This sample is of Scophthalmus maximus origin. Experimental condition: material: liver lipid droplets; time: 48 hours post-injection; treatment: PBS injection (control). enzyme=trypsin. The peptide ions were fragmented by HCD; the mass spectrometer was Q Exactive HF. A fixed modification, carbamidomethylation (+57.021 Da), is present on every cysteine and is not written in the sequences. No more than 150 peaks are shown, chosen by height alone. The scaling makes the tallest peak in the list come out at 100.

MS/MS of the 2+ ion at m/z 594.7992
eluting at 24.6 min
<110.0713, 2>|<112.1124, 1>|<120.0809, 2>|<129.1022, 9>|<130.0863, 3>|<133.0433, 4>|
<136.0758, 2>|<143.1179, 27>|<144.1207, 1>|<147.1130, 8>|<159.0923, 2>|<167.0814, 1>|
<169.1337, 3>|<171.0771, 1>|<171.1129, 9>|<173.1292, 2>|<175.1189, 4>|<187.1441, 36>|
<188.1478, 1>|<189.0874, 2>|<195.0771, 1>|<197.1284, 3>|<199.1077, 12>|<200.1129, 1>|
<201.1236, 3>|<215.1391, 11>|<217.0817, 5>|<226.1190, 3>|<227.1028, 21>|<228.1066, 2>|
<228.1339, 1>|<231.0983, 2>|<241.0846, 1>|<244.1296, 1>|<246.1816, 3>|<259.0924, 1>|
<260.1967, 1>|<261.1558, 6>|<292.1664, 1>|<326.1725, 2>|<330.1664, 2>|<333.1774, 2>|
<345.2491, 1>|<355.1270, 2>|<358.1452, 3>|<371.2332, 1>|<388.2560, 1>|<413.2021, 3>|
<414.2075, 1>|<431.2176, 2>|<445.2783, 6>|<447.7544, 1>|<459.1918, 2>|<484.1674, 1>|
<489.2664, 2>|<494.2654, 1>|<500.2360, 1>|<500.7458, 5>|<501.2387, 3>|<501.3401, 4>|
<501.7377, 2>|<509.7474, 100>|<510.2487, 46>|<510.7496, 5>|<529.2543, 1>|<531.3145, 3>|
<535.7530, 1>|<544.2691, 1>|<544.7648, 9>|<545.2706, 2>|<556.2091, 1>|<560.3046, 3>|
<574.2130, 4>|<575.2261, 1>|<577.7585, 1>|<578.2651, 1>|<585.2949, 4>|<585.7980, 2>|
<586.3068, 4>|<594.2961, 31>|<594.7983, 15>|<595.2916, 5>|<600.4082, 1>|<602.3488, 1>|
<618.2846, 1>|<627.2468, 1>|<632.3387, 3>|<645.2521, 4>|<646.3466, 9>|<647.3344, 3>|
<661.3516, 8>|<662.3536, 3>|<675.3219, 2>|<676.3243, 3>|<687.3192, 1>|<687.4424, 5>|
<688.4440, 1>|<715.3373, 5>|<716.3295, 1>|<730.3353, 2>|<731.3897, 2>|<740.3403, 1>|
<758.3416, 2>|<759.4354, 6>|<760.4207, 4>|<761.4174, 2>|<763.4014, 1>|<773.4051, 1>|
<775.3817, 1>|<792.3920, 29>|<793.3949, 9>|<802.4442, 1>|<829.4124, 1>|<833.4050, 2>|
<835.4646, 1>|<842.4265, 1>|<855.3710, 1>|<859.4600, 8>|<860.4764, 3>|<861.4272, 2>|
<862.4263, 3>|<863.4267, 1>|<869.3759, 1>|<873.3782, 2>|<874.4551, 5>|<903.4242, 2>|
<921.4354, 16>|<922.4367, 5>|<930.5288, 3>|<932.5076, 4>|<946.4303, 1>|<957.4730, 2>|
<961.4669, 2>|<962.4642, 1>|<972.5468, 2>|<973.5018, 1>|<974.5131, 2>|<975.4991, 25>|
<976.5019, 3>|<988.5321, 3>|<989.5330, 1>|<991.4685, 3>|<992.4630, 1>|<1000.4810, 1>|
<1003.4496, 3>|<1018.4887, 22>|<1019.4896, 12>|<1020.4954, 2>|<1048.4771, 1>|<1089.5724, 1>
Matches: {"AVPEMTDALNK": "99%"}
Modifications: none
Bonds covered: 8 of 10
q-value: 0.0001
Species: Scophthalmus maximus
Fragment ions:
- y1-H2O, 129.1022
- y1-NH3, 130.0863
- a2, 143.1179
- a2 isotope, 144.1207
- y1, 147.1130
- int VP-CO, 169.1337
- b2, 171.1129
- int TD-CO, 189.0874
- int VP, 197.1284
- int PE-CO, 199.1077
- int PE-CO isotope, 200.1129
- int TD, 217.0817
- int PE, 227.1028
- int PE isotope, 228.1066
- int LN, 228.1339
- y2-NH3, 244.1296
- y2, 261.1558
- int VPE, 326.1725
- int PEM, 358.1452
- y4, 445.2783
- int PEMT, 459.1918
- y9-H2O++, 500.7458
- y9-NH3++, 501.2387
- y9-NH3++ isotope, 501.7377
- y9++, 509.7474
- y9++ isotope, 510.2487
- y9++ 2nd isotope, 510.7496
- y5, 560.3046
- prec++, 594.7983
- int PEMTDA, 645.2521
- y6, 661.3516
- y6 isotope, 662.3536
- y7, 792.3920
- y7 isotope, 793.3949
- y8-H2O, 903.4242
- y8, 921.4354
- y8 isotope, 922.4367
- y9-H2O, 1000.4810
- y9, 1018.4887
- y9 isotope, 1019.4896
- y9 2nd isotope, 1020.4954